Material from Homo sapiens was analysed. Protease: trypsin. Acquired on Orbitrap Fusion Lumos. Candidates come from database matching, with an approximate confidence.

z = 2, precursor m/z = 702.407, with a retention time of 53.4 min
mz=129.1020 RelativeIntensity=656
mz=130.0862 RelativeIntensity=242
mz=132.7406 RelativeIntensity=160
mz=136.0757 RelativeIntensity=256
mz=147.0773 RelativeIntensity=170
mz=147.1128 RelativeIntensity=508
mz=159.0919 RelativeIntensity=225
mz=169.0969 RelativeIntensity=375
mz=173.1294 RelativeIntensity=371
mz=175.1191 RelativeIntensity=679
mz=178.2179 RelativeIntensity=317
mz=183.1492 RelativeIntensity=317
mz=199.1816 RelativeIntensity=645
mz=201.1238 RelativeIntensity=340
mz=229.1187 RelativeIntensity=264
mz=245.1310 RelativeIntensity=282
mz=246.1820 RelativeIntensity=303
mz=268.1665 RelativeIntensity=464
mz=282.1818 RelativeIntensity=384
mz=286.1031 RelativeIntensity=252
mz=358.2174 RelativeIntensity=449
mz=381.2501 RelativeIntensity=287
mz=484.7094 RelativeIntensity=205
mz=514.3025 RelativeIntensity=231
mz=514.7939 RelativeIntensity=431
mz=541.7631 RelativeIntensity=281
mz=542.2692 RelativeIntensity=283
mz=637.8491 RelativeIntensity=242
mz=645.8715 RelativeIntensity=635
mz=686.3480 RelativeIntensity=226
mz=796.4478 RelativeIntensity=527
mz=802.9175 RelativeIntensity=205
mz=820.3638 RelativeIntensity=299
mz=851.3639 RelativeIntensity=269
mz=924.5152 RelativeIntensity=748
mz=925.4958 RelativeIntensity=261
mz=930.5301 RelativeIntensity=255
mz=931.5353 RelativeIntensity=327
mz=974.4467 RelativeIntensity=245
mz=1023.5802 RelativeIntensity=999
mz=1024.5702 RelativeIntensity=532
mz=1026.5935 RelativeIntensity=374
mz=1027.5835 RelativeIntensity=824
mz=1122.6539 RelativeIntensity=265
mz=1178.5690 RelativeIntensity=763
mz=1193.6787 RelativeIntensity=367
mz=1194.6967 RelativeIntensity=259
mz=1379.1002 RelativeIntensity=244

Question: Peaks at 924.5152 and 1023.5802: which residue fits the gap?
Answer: Gap of 99.0650 observed, consistent with residue mass 99.0684 for valine (V).

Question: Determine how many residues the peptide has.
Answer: 13 residues long.

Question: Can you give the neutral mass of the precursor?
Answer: (m/z − 1.00728) × 2 = 1402.799 Da.

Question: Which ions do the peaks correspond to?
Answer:
y1 175.12
a2 183.15
int(PAV) 268.17
b3 282.18
b4 381.25
y12^2 645.87
y7 796.45
y8 924.52
b9 930.53
y9 1023.58
y10 1122.65
y11 1193.68

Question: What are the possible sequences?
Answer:
1. LPAVVQNAHSLVR (almost certain)

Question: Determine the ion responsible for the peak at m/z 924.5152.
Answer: That's y8 at m/z 924.5152, in other words the last 8 residues (QNAHSLVR), charge 1+.

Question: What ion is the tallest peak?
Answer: For m/z 1023.5802, the assignment is y9: the last 9 residues (VQNAHSLVR), charge 1+.

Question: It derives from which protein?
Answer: L-fucose kinase (FCSK, Q8N0W3), residues 953 to 965.